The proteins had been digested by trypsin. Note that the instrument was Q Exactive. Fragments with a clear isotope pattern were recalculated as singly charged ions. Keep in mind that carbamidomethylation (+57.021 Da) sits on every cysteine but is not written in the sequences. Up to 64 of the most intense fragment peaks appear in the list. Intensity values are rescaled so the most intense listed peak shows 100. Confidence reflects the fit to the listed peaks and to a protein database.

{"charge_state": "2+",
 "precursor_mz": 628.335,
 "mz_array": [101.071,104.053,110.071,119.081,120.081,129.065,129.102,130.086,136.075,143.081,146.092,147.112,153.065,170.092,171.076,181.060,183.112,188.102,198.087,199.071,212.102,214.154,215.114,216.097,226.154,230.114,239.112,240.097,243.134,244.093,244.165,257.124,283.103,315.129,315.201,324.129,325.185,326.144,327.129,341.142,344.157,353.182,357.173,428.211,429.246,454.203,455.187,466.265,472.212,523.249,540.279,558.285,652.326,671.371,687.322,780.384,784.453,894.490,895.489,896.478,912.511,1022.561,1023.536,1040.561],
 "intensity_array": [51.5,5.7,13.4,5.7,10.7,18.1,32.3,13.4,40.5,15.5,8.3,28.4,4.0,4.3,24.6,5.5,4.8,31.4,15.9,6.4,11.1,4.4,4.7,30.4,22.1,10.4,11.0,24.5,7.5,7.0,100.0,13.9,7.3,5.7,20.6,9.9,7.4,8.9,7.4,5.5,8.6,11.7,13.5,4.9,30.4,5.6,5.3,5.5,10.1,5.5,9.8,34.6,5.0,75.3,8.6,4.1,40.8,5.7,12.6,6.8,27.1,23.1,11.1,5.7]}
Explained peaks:
ion	m/z
y1 +K	147.11
y2 +P	244.17
y3 +A	315.20
y4 +N	429.25
y5 +E	558.29
y6 +L	671.37
y7 +I	784.45
y8 +Q	912.51
y9 +Q	1040.56
b2 +NT	216.10
b3 +Q	344.16
b4 +Q	472.21
y1-18	129.10
y1-17	130.09
y2-18	226.15
y5-18	540.28
y8-17	895.49
y9-18	1022.56
y9-17	1023.54
b2-18	198.09
b2-17	199.07
b3-18	326.14
b3-17	327.13
b4-18	454.20
b4-17	455.19
a2	188.10
int. TQ-18	212.10
int. TQ	230.11
int. LE	243.13
int. EN	244.09
int. QQ	257.12
int. ENA	315.13
int. LEN	357.17
int. LENA	428.21
imm Q	101.07
Hits: {"NTQQILENAPK": 0.99}
Modified residues: none
Elemental formula: C53H90N16O19
Theoretical neutral mass: 1254.6568 Da
Explained intensity: 72%
Bonds covered: 9 of 10
Order taken from the database: N1-T2